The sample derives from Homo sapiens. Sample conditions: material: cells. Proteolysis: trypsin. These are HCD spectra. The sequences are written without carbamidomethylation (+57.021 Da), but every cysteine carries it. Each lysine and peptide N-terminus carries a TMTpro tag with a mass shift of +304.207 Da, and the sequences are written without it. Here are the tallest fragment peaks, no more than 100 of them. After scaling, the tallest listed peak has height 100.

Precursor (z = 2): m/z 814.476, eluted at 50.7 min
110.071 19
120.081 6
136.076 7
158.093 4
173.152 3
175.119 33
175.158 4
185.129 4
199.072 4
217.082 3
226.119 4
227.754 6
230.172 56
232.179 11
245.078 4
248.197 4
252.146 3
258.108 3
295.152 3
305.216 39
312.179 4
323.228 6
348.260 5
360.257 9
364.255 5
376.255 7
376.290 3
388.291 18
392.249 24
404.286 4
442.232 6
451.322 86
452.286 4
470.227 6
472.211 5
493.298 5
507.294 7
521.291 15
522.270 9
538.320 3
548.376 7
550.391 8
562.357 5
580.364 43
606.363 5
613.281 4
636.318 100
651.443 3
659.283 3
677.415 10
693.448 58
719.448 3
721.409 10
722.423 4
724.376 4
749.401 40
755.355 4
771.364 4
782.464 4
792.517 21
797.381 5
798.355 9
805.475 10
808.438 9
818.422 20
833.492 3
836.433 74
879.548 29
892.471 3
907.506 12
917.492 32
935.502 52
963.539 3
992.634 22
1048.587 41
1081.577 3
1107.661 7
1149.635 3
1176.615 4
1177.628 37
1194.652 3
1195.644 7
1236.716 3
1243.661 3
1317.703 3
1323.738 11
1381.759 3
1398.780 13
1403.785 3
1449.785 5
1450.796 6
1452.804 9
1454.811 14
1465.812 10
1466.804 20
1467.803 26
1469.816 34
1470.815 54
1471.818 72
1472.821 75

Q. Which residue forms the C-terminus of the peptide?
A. K = lysine.

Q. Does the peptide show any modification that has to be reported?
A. None.

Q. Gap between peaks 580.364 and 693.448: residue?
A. The gap is 113.084, which matches leucine or isoleucine (L/I), residue mass 113.084.

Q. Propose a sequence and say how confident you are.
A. SEDLSVLEK - confident

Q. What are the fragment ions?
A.
217.08  int. ED-CO
245.08  int. ED
305.22  cleaved tag
364.26  a1+
392.25  b1+
451.32  y1+
493.30  a2+
521.29  b2+
562.36  y2-H2O+
580.36  y2+
636.32  b3+
693.45  y3+
721.41  a4+
749.40  b4+
792.52  y4+
805.48  prec-H2O++
808.44  a5+
818.42  b5-H2O+
836.43  b5+
879.55  y5+
907.51  a6+
917.49  b6-H2O+
935.50  b6+
992.63  y6+
1048.59  b7+
1107.66  y7+
1149.64  a8+
1177.63  b8+

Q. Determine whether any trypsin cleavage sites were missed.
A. The peptide contains none.

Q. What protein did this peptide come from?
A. G patch domain-containing protein 11 (GPATCH11, Q8N954), residues 236 to 244.

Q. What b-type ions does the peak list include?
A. b1, b2, b3, b4, b5, b6, b7 and b8.

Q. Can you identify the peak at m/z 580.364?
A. Assignment for m/z 580.364: y2+, i.e. the last 2 residues (EK), charge 1+.